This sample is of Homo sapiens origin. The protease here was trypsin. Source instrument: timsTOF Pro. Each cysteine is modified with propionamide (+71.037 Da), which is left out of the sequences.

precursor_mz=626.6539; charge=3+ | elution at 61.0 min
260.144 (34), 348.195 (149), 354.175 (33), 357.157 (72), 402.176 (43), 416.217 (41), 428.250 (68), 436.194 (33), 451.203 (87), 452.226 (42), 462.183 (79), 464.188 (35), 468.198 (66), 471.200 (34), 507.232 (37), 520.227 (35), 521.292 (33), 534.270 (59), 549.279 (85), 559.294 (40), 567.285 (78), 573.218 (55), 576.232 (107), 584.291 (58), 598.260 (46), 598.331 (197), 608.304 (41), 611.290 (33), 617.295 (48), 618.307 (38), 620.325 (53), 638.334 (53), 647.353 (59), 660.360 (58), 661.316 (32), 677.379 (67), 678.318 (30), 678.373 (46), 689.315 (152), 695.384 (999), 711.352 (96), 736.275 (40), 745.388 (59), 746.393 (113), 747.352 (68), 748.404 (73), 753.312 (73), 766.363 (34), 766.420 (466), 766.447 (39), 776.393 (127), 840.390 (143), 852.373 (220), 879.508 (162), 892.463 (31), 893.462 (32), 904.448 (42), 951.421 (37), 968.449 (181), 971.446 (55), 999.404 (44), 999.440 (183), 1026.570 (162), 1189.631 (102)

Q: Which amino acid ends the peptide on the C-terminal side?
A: K (lysine).

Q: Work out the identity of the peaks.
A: 348.195 [y7²⁺]; 402.176 [b3]; 436.194 [int PSGHG]; 451.203 [int CLY]; 462.183 [int CCL]; 549.279 [int PSGHGL]; 576.232 [b4]; 598.331 [y6]; 661.316 [a5]; 677.379 [y7-H2O]; 689.315 [b5]; 695.384 [y7]; 748.404 [y8-H2O]; 766.420 [y8]; 852.373 [b6]; 879.508 [y9]; 971.446 [a7]; 999.440 [b7]; 1026.570 [y10]; 1189.631 [y11]

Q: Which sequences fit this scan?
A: VQCCLYFIAPSGHGLK
Confidence: very high
Runners-up: n/a

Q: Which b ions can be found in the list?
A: b3, b4, b5, b6 and b7.

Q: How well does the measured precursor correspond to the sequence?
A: m/z (calc) = 626.6515; error = +3.8 ppm.

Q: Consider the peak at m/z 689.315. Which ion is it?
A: At m/z 689.315: b5, corresponding to the first 5 residues (VQCCL), charge 1+.